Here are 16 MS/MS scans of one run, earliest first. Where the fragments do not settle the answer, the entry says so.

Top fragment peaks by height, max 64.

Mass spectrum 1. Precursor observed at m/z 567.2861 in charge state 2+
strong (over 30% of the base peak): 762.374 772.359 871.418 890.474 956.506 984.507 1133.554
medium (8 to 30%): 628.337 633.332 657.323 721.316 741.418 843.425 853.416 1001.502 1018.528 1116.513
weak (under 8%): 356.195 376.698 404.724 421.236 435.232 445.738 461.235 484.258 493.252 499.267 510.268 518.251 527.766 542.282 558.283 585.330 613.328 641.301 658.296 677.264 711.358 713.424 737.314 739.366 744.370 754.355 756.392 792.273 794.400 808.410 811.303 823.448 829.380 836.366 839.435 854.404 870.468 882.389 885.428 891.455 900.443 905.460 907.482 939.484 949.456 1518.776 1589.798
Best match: DQKERDVIM [confident]
Mods: none; Monoisotopic mass: 1132.5547 Da; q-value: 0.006; Stretches of unproven order: none
Fragment matches: 633.332 = y5; 762.374 = y6; 890.474 = y7; 445.738 = y7++; 1018.528 = y8; 657.323 = b5; 772.359 = b6; 871.418 = b7; 984.507 = b8; 744.370 = y6-H2O; 1001.502 = y8-NH3; 853.416 = b7-H2O; 854.404 = b7-NH3; 843.425 = a7; 956.506 = a8; 558.283 = prec-H2O++; 1133.554 = prec

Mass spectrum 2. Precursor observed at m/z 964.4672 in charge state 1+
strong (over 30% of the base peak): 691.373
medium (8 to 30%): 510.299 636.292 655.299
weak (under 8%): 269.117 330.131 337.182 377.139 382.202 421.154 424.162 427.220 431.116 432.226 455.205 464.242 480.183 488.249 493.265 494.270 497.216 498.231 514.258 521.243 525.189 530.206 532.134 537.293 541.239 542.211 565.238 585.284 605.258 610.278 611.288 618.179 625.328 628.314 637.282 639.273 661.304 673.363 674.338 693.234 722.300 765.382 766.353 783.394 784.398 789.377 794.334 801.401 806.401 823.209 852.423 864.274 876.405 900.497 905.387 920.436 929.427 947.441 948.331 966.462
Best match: SADPGNLKY [confident]
Mods: none; Monoisotopic mass: 963.4662 Da; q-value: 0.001; Stretches of unproven order: S1-A2, P4-G5
Fragment matches: 537.293 = y4; 691.373 = y6; 806.401 = y7; 542.211 = b6; 655.299 = b7; 783.394 = b8; 674.338 = y6-NH3; 789.377 = y7-NH3; 525.189 = b6-NH3; 637.282 = b7-H2O; 765.382 = b8-H2O; 947.441 = prec-NH3; 382.202 = PGNL internal; 510.299 = PGNLK internal

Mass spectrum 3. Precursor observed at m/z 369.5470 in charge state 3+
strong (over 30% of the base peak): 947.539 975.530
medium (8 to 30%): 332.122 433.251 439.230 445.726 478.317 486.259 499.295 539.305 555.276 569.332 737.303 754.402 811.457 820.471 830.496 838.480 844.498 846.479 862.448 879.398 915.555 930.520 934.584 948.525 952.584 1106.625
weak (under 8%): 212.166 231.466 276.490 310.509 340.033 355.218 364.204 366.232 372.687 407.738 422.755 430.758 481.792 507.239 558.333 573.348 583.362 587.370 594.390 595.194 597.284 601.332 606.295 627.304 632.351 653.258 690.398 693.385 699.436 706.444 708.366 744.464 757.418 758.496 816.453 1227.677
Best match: LYRLQLGML [fairly confident]
Mods: none; Monoisotopic mass: 1105.6318 Da; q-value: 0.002; Stretches of unproven order: L1-Y2, L4-G7
Fragment matches: 830.496 = y7; 433.251 = b3; 844.498 = b7; 422.755 = b7++; 975.530 = b8; 947.539 = a8; 1106.625 = prec

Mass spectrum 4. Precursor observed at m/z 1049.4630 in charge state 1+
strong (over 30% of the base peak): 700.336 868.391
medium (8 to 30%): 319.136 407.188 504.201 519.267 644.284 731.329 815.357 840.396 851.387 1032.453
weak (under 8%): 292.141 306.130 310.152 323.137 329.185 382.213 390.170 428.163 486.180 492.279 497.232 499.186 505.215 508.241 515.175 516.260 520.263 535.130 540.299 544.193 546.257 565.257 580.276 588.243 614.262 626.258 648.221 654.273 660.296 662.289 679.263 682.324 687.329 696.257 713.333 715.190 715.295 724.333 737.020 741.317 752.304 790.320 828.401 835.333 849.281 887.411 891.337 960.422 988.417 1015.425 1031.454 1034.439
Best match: YADPVNAHY [confident]
Mods: none; Monoisotopic mass: 1048.4614 Da; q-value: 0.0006; Stretches of unproven order: Y1-A2, P4-V5
Fragment matches: 319.136 = y2; 390.170 = y3; 504.201 = y4; 700.336 = y6; 815.357 = y7; 546.257 = b5; 660.296 = b6; 731.329 = b7; 868.391 = b8; 713.333 = b7-H2O; 851.387 = b8-NH3; 840.396 = a8; 1031.454 = prec-H2O; 1032.453 = prec-NH3; 519.267 = PVNAH internal; 520.263 = PVNAH internal M+1

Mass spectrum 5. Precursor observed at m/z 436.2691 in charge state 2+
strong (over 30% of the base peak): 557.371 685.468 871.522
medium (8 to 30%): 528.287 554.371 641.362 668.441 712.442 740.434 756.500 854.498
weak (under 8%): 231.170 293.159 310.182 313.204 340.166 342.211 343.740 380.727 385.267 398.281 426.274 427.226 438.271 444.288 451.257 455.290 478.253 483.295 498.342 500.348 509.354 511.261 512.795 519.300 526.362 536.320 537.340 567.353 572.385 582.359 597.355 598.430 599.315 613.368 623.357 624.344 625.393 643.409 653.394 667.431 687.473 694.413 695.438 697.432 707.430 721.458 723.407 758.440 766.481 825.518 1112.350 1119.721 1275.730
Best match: DAKGRIVL [confident]
Mods: none; Monoisotopic mass: 870.5287 Da; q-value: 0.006; Stretches of unproven order: none
Fragment matches: 231.170 = y2; 500.348 = y4; 557.371 = y5; 685.468 = y6; 756.500 = y7; 528.287 = b5; 641.362 = b6; 740.434 = b7; 668.441 = y6-NH3; 511.261 = b5-NH3; 623.357 = b6-H2O; 624.344 = b6-NH3; 723.407 = b7-NH3; 613.368 = a6; 712.442 = a7; 871.522 = prec; 426.274 = GRIV internal

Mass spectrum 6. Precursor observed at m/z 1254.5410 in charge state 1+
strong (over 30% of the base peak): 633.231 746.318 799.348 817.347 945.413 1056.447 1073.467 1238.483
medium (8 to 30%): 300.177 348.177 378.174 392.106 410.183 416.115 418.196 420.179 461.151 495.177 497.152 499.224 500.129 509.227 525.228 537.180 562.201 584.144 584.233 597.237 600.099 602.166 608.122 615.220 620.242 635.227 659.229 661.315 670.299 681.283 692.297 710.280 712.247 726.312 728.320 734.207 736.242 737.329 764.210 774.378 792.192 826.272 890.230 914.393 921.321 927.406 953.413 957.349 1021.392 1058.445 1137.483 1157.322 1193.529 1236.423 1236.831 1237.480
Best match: ATEESDLAQQY [confident]
Mods: none; Monoisotopic mass: 1253.5412 Da; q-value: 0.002; Stretches of unproven order: A1-E3, E4-S5
Fragment matches: 509.227 = y4; 737.329 = y6; 953.413 = y8; 633.231 = b6; 746.318 = b7; 817.347 = b8; 945.413 = b9; 1073.467 = b10; 420.179 = y3-H2O; 615.220 = b6-H2O; 728.320 = b7-H2O; 799.348 = b8-H2O; 927.406 = b9-H2O; 1056.447 = b10-NH3; 1237.480 = prec-NH3; 461.151 = EESD internal; 1238.483 = prec-NH3 M+1

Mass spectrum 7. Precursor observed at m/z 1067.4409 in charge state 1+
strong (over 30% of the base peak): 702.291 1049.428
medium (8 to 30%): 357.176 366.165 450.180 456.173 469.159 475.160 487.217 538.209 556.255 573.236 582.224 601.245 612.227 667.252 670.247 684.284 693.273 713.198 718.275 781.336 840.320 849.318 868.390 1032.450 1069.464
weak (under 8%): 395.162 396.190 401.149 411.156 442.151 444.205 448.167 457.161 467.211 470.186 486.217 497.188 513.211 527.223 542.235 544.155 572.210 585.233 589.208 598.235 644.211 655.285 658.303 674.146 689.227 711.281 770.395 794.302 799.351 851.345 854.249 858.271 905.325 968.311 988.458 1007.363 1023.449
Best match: NIEEDTPSY [confident]
Mods: none; Monoisotopic mass: 1066.4455 Da; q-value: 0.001; Stretches of unproven order: N1-I2, S8-Y9
Fragment matches: 366.165 = y3; 467.211 = y4; 711.281 = y6; 840.320 = y7; 357.176 = b3; 486.217 = b4; 601.245 = b5; 702.291 = b6; 799.351 = b7; 693.273 = y6-H2O; 684.284 = b6-H2O; 781.336 = b7-H2O; 475.160 = EEDT internal

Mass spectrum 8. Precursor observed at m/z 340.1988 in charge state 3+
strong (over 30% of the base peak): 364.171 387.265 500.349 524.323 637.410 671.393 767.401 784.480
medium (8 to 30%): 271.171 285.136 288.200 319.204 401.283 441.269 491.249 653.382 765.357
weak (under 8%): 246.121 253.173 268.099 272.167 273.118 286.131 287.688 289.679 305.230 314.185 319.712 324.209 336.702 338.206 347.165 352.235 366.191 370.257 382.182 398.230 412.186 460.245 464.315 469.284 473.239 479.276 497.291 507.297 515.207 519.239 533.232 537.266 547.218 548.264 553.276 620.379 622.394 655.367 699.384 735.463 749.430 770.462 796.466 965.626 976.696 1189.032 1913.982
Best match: HPFHVIRI [confident]
Mods: none; Monoisotopic mass: 1017.5872 Da; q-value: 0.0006; Stretches of unproven order: R7-I8
Fragment matches: 288.200 = y2; 401.283 = y3; 500.349 = y4; 637.410 = y5; 319.204 = y5++; 784.480 = y6; 441.269 = y7++; 382.182 = b3; 519.239 = b4; 366.191 = b6++; 271.171 = y2-NH3; 620.379 = y5-NH3; 364.171 = b3-H2O; 491.249 = a4; 285.136 = FH internal

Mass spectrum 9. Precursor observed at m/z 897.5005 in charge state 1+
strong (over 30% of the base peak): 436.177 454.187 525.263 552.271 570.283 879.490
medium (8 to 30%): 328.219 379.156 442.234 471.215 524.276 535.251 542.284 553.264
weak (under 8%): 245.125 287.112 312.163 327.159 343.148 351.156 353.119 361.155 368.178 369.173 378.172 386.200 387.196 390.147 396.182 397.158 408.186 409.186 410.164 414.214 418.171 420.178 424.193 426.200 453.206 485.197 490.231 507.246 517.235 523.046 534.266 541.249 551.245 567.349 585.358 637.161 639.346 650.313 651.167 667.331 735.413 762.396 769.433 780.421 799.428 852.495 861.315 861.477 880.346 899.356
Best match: QPSTGVPLV [confident]
Mods: none; Monoisotopic mass: 896.4967 Da; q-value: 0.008; Stretches of unproven order: P2-S3, T4-G5
Fragment matches: 328.219 = y3; 585.358 = y6; 769.433 = y8; 471.215 = b5; 570.283 = b6; 667.331 = b7; 780.421 = b8; 567.349 = y6-H2O; 396.182 = b4-H2O; 397.158 = b4-NH3; 453.206 = b5-H2O; 454.187 = b5-NH3; 552.271 = b6-H2O; 553.264 = b6-NH3; 650.313 = b7-NH3; 762.396 = b8-H2O; 542.284 = a6; 639.346 = a7; 879.490 = prec-H2O

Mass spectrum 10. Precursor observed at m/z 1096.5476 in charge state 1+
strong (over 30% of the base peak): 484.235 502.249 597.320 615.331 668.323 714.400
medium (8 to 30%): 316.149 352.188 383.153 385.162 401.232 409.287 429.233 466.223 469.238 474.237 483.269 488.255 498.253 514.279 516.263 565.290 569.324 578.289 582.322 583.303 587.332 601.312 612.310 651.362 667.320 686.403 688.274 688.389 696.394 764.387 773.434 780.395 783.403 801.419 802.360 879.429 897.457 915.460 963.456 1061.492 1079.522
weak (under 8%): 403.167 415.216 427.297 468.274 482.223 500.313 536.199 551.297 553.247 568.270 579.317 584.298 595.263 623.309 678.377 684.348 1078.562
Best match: LSDISVVSNY [confident]
Mods: none; Monoisotopic mass: 1095.5448 Da; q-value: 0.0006; Stretches of unproven order: L1-D3, S8-N9
Fragment matches: 383.153 = y3; 482.223 = y4; 668.323 = y6; 316.149 = b3; 429.233 = b4; 516.263 = b5; 615.331 = b6; 714.400 = b7; 915.460 = b9; 764.387 = y7-NH3; 498.253 = b5-H2O; 597.320 = b6-H2O; 696.394 = b7-H2O; 897.457 = b9-H2O; 401.232 = a4; 587.332 = a6; 686.403 = a7; 1079.522 = prec-NH3; 415.216 = DISV internal

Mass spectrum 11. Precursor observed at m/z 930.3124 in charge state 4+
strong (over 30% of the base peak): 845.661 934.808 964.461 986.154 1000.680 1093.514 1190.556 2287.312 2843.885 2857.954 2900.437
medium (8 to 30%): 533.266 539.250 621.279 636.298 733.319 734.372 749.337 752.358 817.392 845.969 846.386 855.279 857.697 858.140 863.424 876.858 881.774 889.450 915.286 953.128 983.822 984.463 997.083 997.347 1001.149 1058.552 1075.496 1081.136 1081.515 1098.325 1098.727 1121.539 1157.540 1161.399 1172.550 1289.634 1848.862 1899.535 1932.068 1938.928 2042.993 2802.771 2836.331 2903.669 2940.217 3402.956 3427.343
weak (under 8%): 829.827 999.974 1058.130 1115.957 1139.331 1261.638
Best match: no confident match

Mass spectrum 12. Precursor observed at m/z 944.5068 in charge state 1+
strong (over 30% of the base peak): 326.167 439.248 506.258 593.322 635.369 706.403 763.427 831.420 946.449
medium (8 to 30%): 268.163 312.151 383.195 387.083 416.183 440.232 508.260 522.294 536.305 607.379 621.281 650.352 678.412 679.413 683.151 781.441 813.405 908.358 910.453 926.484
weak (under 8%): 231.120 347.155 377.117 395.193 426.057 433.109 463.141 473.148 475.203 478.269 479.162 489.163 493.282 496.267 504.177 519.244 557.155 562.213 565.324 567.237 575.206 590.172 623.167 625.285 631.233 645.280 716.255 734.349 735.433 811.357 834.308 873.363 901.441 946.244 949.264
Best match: IPLDPVAGY [confident]
Mods: none; Monoisotopic mass: 943.5015 Da; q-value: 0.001; Stretches of unproven order: none
Fragment matches: 506.258 = y5; 621.281 = y6; 734.349 = y7; 831.420 = y8; 439.248 = b4; 536.305 = b5; 635.369 = b6; 706.403 = b7; 763.427 = b8; 813.405 = y8-H2O; 607.379 = a6; 678.412 = a7; 735.433 = a8; 926.484 = prec-H2O; 268.163 = PVA internal; 312.151 = DPV internal; 326.167 = PLD internal; 522.294 = PLDPV internal; 593.322 = PLDPVA internal

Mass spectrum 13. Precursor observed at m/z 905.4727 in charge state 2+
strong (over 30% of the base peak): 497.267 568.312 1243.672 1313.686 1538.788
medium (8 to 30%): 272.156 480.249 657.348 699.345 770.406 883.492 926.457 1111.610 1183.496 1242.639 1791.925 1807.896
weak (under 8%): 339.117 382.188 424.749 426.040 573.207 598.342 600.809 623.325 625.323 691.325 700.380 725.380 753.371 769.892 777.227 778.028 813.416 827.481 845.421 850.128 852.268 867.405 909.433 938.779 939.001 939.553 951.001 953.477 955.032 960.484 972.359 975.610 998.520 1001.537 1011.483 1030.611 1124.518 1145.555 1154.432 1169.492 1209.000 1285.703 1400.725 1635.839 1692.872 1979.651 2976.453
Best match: no confident match

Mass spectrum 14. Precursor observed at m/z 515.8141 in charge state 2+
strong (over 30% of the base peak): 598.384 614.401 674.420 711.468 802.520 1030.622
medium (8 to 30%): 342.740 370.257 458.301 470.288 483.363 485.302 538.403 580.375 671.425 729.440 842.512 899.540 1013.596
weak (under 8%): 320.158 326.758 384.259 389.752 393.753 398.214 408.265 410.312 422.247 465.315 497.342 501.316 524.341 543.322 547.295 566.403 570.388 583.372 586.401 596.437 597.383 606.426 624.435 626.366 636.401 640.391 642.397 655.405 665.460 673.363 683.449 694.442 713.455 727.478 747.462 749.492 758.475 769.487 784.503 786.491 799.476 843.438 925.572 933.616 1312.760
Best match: DIKKIIMGL [fairly confident]
Mods: none; Monoisotopic mass: 1029.6256 Da; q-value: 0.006; Stretches of unproven order: none
Fragment matches: 320.158 = y3; 674.420 = y6; 802.520 = y7; 458.301 = y8++; 485.302 = b4; 598.384 = b5; 711.468 = b6; 842.512 = b7; 899.540 = b8; 580.375 = b5-H2O; 694.442 = b6-NH3; 570.388 = a5; 1030.622 = prec; 483.363 = IKKI internal

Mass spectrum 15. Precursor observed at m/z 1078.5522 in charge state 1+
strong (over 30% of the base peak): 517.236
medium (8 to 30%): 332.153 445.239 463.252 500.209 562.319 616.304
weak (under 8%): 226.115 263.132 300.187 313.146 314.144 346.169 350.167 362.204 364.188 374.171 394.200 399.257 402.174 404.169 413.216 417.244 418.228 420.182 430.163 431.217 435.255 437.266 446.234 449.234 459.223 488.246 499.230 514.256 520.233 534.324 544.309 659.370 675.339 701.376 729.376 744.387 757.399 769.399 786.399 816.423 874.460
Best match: VYSIVPQSW [confident]
Mods: none; Monoisotopic mass: 1077.5495 Da; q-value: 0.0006; Stretches of unproven order: V1-Y2, Q7-S8
Fragment matches: 420.182 = y3; 517.236 = y4; 616.304 = y5; 816.423 = y7; 350.167 = b3; 463.252 = b4; 562.319 = b5; 659.370 = b6; 874.460 = b8; 402.174 = y3-H2O; 499.230 = y4-H2O; 500.209 = y4-NH3; 445.239 = b4-H2O; 544.309 = b5-H2O; 435.255 = a4; 534.324 = a5; 226.115 = PQ internal; 300.187 = SIV internal; 313.146 = PQS internal; 346.169 = YSI-H2O internal; 364.188 = YSI internal; 314.144 = PQS internal M+1

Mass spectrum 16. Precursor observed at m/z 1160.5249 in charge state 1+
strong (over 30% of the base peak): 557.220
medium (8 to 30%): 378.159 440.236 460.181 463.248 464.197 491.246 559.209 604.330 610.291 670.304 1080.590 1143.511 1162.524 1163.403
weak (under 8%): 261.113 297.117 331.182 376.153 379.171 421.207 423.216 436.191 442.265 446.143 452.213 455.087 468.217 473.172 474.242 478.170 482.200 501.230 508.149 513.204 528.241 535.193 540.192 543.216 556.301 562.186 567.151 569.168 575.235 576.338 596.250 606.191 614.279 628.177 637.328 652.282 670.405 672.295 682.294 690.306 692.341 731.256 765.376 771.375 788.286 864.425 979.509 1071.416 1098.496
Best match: YVDILPYDY [fairly confident]
Mods: none; Monoisotopic mass: 1159.5437 Da; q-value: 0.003; Stretches of unproven order: Y1-D3
Fragment matches: 297.117 = y2; 460.181 = y3; 557.220 = y4; 670.304 = y5; 378.159 = b3; 491.246 = b4; 604.330 = b5; 864.425 = b7; 979.509 = b8; 652.282 = y5-H2O; 765.376 = y6-H2O; 463.248 = a4; 576.338 = a5; 1143.511 = prec-NH3; 376.153 = PYD internal

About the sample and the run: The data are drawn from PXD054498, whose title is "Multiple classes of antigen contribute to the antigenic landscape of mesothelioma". Sample source (organism): Homo sapiens. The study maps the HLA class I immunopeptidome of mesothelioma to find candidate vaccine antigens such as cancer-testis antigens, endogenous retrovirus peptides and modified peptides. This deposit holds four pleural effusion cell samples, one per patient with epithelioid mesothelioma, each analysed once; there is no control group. Recorded for this sample: material: pleural effusion cells; clinical group: epithelioid malignant pleural mesothelioma; extract: HLA class I peptides (W6/32 immunoprecipitation). Prep note: protease digestion skipped. Spectra from Bruker Daltonics timsTOF series.